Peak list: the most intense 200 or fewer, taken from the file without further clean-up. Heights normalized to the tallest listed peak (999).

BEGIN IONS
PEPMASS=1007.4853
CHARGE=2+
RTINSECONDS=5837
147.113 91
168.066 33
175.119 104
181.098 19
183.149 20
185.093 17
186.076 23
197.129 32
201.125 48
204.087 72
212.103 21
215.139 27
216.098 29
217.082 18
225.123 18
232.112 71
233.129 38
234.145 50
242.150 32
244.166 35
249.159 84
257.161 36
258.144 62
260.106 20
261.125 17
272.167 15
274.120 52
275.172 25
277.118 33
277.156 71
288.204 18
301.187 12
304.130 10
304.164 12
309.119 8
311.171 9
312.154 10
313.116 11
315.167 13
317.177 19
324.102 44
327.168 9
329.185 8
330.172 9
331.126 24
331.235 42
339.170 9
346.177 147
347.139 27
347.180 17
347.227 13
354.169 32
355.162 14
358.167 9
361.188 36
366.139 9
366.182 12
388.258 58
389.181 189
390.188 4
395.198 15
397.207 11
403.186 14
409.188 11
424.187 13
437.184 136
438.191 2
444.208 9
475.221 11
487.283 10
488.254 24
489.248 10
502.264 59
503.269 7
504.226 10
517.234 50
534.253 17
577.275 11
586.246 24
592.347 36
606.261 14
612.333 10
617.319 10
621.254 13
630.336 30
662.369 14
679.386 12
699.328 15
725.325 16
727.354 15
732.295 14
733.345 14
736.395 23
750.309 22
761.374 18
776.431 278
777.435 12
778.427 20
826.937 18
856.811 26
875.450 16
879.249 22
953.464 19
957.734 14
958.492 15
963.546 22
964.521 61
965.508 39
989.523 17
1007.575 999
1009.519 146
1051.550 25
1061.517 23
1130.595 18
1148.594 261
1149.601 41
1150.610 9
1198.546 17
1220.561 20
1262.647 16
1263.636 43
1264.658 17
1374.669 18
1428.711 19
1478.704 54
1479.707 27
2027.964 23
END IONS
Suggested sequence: LYC(cam)VSENPSSTPSGFIQK
ID confidence: 99%
Modified residues: carbamidomethylation on C3; Precursor error: +2.3 ppm; Backbone bonds with an ion: 13 of 17; Organism: Schistosoma mansoni; Order not shown by the fragments: L1-Y2, S5-E6, S10-T11, G14-F15
Peak assignments: y1 at 147.113, a2 at 249.159, y2-H2O at 257.161, y2-NH3 at 258.144, y2 at 275.172, b2 at 277.156, internal SEN-H2O at 313.116, internal SEN at 331.126, internal C(cam)VS at 347.139, y3 at 388.258, internal PSGF at 389.181, internal PSGF M+1 at 390.188, a3 at 409.188, b3 at 437.184, b3 M+1 at 438.191, internal PSGFI at 502.264, internal PSGFI M+1 at 503.269, y5 at 592.347, y6 at 679.386, y7 at 776.431, y7 M+1 at 777.435, y9 at 964.521, y10 at 1051.550, y11-H2O at 1130.595, y11 at 1148.594, y11 M+1 at 1149.601, y11 M+2 at 1150.610, y12 at 1262.647, y13-NH3 at 1374.669, y14 at 1478.704, y14 M+1 at 1479.707

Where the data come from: The material is from Schistosoma mansoni. Conditions of this sample: material: male head; time: adult, 45 days after mouse infection; sex: male. Digestion: trypsin.